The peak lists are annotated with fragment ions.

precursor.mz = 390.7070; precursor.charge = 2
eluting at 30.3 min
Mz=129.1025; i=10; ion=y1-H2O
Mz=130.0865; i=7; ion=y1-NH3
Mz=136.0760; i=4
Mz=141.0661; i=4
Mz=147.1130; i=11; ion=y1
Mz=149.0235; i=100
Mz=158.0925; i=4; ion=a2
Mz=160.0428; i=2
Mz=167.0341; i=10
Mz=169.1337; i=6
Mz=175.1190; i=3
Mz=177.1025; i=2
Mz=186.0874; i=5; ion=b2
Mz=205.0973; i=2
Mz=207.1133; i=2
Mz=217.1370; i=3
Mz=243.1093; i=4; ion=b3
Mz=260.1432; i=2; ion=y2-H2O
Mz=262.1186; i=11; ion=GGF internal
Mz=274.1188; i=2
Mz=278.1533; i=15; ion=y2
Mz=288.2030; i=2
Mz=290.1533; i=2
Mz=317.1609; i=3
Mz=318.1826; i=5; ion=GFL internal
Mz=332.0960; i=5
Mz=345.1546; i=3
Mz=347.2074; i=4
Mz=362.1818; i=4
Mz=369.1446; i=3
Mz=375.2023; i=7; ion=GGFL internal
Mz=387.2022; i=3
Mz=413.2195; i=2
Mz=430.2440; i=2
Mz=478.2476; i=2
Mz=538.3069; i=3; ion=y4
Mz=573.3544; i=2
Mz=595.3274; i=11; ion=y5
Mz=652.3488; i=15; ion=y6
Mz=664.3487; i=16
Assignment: (cam)-AGGFLMK - highly likely
Elemental formula: C35H57N9O9S; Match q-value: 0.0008; Protein match: Phosphoglycerate kinase 1 (PGK1, P00558); Location: 185-191; Taxon: Homo sapiens; Order taken from the database: F4-L5

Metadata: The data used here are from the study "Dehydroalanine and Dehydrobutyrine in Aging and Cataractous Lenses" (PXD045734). The sample is from Homo sapiens. Recorded for this sample: material: lens fiber cells; extract: urea-insoluble fraction. enzyme=trypsin. Fragment spectra were generated by HCD and measured on Q Exactive.